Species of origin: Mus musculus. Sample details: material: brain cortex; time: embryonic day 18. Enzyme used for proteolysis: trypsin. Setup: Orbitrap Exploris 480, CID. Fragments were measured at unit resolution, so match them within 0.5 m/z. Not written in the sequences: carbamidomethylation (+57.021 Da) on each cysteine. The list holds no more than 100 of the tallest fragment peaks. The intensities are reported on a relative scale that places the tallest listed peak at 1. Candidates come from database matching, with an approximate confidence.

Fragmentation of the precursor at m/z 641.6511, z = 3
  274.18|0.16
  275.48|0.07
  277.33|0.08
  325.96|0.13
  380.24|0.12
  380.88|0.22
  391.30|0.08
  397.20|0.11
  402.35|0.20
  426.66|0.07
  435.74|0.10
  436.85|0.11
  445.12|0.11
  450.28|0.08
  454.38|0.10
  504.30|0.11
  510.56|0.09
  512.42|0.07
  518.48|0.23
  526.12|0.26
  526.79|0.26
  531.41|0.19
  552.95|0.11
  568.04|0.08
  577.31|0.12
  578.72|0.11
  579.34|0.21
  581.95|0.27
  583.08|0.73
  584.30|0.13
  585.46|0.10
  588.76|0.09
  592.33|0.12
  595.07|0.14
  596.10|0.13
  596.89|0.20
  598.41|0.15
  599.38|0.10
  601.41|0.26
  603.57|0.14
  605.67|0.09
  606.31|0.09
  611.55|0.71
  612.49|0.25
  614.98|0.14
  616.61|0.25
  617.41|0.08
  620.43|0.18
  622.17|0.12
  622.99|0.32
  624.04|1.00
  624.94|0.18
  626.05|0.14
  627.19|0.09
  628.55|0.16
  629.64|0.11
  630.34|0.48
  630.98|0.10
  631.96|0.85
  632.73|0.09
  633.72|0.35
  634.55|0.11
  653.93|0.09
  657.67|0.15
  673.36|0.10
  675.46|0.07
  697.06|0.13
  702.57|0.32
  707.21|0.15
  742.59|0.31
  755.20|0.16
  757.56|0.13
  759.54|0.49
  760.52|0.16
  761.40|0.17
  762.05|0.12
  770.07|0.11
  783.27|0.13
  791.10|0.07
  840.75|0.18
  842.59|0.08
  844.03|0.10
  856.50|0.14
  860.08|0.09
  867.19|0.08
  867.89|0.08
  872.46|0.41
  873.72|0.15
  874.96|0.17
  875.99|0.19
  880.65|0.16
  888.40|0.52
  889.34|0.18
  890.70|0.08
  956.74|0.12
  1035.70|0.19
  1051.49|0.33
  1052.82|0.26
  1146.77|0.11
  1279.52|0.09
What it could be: {"LLEYLKQM[Oxidation]MPGSDPER": "55%", "LLEYLKQMM[Oxidation]PGSDPER": "35%"}
Observed mass: 1921.931 Da
Peak labels (top candidate):
y12++: 702.57
b6++: 380.88
b13++: 762.05
b15++ +PE: 874.96
b8++ or y9++: 518.48
b10++ or b5: 631.96
b7 or y8: 888.40